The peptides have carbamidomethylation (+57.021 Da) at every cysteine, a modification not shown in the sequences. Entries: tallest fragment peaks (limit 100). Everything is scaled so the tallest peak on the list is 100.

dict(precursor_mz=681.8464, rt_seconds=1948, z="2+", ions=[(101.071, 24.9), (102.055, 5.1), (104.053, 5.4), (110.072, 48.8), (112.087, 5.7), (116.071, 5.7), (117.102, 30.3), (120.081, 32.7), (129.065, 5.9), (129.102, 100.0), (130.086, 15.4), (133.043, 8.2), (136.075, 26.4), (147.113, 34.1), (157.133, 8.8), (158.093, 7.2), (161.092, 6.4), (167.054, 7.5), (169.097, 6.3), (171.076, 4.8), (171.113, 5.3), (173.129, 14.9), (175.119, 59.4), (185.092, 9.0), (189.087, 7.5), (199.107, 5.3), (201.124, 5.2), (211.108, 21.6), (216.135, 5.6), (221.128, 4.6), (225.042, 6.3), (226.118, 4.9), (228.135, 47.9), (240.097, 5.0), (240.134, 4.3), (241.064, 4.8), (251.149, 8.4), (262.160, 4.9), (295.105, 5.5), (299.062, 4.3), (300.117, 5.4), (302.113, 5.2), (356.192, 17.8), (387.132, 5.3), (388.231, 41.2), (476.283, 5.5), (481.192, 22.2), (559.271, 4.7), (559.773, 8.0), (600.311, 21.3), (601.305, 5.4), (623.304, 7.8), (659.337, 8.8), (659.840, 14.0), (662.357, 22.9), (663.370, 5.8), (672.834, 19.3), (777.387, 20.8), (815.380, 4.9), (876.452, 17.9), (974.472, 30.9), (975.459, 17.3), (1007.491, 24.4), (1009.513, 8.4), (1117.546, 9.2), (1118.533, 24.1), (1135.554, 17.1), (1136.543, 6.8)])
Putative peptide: VQQMVDWNSKK
How sure: very strong
Other contenders: nothing close
Modified residues: none
Chemical formula: C59H95N17O18S
Calculated mass: 1361.6762 Da
Precursor error: +1.5 ppm
Matched intensity: 44%
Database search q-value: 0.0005
Source protein: Tumor suppressor candidate 3 (DPMN_116978, A0A9D4KPN3)
Position in protein: 36-46
Taxon: Dreissena polymorpha
Stretches of unproven order: V1-Q2, N8-K10
Annotated peaks: 147.11 = y(1), 476.28 = y(4), 662.36 = y(5), 777.39 = y(6), 876.45 = y(7), 1007.49 = y(8), 1135.55 = y(9), 228.14 = b(2), 356.19 = b(3), 129.10 = y(1)-H2O, 130.09 = y(1)-NH3, 1117.55 = y(9)-H2O, 1118.53 = y(9)-NH3, 559.27 = y(9)-H2O++, 559.77 = y(9)-NH3++, 623.30 = y(10)-H2O++, 211.11 = b(2)-NH3, 672.83 = precursor-H2O++, 101.07 = Imm-Q, 104.05 = Imm-M

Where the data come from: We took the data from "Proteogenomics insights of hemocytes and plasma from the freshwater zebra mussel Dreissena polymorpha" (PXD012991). This sample is of Dreissena polymorpha origin. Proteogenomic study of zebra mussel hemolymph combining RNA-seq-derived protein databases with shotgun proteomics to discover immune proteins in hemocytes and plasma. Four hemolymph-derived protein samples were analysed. The sample was digested using trypsin. Instrument | Q Exactive.